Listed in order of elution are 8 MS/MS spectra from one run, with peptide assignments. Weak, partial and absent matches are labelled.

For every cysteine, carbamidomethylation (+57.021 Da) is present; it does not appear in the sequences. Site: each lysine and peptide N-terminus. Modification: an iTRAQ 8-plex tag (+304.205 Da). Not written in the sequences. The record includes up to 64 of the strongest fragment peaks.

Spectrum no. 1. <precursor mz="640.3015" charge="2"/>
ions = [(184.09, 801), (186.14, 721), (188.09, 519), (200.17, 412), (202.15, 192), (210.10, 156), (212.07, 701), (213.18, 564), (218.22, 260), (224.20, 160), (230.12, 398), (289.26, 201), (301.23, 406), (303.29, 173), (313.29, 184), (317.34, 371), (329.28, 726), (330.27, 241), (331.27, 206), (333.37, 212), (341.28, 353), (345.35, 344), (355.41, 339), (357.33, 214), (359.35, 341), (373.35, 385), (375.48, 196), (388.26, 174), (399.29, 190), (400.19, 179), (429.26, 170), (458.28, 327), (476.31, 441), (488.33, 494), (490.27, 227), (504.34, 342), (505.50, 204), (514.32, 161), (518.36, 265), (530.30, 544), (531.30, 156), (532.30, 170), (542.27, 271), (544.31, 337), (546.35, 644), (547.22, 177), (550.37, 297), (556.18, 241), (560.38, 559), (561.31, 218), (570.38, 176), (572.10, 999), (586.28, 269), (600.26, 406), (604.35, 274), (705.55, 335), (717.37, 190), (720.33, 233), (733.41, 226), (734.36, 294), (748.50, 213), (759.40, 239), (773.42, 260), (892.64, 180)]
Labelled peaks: no ion series assigned
Ranking: unidentified

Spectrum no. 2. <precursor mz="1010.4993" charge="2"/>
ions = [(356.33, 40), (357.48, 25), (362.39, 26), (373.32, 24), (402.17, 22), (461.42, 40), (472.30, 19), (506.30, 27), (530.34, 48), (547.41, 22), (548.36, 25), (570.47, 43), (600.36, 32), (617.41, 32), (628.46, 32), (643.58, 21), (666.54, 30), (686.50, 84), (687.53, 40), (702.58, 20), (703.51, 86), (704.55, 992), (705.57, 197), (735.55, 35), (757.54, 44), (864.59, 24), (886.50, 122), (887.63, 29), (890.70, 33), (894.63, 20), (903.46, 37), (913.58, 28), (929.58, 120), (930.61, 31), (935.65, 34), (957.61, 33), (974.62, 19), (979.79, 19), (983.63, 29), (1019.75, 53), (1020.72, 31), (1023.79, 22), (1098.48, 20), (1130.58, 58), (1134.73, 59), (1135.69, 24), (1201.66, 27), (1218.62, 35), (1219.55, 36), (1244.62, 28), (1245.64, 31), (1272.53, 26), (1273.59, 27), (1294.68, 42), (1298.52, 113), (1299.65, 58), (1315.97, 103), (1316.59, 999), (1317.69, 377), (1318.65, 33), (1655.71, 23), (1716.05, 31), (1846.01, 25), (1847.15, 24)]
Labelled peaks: no ion series assigned
Ranking: no confident match

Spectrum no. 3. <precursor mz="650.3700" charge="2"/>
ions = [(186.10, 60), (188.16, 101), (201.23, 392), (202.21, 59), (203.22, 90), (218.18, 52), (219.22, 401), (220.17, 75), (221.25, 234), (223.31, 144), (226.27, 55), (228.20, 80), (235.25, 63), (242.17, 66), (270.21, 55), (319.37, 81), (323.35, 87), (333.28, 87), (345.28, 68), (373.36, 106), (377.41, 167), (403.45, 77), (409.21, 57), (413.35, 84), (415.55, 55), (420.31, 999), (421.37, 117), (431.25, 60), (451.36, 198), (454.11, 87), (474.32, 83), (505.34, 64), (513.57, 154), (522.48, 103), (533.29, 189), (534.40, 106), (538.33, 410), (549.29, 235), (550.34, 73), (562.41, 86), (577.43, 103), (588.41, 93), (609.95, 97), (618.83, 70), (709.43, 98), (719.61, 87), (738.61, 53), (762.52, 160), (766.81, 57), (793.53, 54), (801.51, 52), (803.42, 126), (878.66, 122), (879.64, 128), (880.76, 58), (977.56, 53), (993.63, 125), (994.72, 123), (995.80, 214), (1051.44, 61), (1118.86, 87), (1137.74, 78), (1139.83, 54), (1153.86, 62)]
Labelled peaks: no ion series assigned
Ranking: unidentified

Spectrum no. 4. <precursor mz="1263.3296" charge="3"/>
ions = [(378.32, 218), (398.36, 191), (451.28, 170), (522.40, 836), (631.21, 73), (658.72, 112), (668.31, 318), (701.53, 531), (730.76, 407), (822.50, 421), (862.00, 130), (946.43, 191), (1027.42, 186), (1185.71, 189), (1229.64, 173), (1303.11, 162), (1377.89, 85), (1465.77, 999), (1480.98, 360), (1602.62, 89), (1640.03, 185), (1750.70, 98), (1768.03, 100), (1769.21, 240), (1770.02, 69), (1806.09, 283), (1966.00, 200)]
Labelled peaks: no ion series assigned
Ranking: unidentified

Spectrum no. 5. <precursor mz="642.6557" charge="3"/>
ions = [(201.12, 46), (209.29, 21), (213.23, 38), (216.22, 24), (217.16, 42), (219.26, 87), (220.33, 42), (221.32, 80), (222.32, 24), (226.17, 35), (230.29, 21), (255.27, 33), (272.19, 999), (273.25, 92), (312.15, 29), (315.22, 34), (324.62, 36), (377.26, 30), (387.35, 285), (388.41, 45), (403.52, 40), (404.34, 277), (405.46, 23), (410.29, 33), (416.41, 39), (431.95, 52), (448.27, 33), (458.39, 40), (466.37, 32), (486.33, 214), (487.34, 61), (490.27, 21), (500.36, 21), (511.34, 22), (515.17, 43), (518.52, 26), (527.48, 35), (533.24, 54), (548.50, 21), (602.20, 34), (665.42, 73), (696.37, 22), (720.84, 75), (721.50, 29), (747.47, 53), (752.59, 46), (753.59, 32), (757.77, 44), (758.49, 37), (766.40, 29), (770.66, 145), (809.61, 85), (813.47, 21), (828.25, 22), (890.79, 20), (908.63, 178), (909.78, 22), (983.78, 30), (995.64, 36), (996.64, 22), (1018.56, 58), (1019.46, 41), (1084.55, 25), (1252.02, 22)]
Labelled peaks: no ion series assigned
Ranking: none found

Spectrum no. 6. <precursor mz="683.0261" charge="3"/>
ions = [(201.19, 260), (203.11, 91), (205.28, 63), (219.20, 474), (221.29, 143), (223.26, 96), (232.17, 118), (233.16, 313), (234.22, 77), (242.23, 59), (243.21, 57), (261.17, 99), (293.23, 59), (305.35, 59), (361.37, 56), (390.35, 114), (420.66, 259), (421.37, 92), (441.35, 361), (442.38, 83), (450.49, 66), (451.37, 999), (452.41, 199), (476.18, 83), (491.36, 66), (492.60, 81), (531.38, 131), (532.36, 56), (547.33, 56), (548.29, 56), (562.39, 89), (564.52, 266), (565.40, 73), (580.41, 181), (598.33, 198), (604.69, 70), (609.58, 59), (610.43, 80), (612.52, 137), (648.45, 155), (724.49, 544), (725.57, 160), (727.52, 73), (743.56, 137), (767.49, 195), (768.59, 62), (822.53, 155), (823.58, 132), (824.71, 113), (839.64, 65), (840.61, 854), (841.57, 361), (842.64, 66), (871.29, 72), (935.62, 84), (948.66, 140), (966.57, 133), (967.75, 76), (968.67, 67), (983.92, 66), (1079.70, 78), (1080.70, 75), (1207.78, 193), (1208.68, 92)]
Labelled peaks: no ion series assigned
Ranking: unidentified

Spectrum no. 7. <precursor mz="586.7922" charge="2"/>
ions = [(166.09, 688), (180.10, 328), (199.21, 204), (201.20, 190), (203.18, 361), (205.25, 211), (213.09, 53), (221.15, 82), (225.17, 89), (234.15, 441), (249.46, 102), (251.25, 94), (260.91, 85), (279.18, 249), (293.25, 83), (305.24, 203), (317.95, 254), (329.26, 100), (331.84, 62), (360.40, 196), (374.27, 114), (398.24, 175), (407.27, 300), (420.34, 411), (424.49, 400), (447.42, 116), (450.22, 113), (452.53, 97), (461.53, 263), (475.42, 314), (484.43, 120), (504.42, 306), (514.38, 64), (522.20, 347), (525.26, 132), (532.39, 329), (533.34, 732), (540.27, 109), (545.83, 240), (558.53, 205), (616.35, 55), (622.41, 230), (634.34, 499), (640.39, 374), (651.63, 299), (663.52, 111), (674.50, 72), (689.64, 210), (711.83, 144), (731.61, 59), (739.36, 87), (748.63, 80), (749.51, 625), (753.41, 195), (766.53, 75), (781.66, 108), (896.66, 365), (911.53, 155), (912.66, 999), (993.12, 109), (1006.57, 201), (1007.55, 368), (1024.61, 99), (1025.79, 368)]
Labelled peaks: no ion series assigned
Ranking: no confident match

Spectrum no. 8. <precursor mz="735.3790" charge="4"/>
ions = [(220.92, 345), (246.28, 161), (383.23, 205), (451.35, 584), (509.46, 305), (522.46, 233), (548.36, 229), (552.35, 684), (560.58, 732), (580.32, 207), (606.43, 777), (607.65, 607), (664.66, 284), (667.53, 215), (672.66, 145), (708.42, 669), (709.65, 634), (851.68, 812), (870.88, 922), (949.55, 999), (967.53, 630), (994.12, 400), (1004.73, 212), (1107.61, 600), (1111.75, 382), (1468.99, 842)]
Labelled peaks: no ion series assigned
Ranking: unknown

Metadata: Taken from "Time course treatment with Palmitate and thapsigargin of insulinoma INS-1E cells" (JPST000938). The sample was taken from Rattus rattus. Conditions of this sample: material: INS-1E insulinoma cells; strain: INS-1E. Cleaved with trypsin. Fragmentation by CID; spectra measured on LTQ Orbitrap Velos. Fragment masses are of low resolution, good to about 0.5 m/z.